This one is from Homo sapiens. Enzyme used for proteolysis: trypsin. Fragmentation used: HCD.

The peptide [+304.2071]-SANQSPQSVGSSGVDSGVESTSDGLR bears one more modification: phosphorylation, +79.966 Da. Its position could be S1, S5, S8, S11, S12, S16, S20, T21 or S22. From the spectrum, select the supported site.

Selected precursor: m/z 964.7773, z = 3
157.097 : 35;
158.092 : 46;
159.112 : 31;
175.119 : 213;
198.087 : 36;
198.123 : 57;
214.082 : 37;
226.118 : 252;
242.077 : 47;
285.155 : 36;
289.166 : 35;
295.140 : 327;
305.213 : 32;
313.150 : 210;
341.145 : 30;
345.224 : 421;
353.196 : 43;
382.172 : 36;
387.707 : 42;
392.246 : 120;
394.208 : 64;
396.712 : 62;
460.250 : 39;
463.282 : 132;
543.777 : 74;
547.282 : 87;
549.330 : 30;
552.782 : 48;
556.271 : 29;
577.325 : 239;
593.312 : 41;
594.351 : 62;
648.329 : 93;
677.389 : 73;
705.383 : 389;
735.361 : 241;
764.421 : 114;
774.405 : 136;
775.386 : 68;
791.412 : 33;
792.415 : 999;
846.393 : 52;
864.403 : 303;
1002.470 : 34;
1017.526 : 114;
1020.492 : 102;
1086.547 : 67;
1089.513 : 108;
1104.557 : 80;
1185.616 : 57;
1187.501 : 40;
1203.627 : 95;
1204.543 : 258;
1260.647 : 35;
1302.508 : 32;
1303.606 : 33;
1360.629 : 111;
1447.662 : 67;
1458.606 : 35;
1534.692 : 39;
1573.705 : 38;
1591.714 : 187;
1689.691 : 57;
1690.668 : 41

The modification is assigned to S16: [+304.2071]-SANQSPQSVGSSGVDS[+79.9663]GVESTSDGLR. On the basis of y11 at 1187.501, y12 at 1302.508 and y14 at 1458.606, the site that fits is S16, not S12. S16 accounts for y7 at 735.361, y8 at 864.403 and y10 at 1020.492, which S20 cannot do. There is a fit between y11 at 1187.501, y12 at 1302.508 and y14 at 1458.606 and S16, and none between y11 at 1187.501, y12 at 1302.508 and y14 at 1458.606 and S11.

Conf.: 0.99
Matched peaks: {"157.097": "internal VG", "158.092": "y1-17", "175.119": "y1", "198.123": "internal PQ-28", "226.118": "internal PQ", "295.140": "internal QSP-18", "305.213": "tag ion", "313.150": "internal QSP", "345.224": "y3", "392.246": "b1", "460.250": "y4", "463.282": "b2", "547.282": "y5", "549.330": "a3", "556.271": "internal PQSVGS", "577.325": "b3", "648.329": "y6", "677.389": "a4", "705.383": "b4", "735.361": "y7", "764.421": "a5", "774.405": "b5-18", "775.386": "b5-17", "792.415": "b5", "846.393": "y8-18", "864.403": "y8", "1017.526": "b7", "1020.492": "y10", "1086.547": "b8-18", "1089.513": "y11-98", "1104.557": "b8", "1185.616": "b9-18", "1187.501": "y11", "1203.627": "b9", "1204.543": "y12-98", "1260.647": "b10", "1302.508": "y12", "1303.606": "y13-98", "1360.629": "y14-98", "1447.662": "y15-98", "1458.606": "y14", "1534.692": "y16-98", "1591.714": "y17-98", "1689.691": "y17"}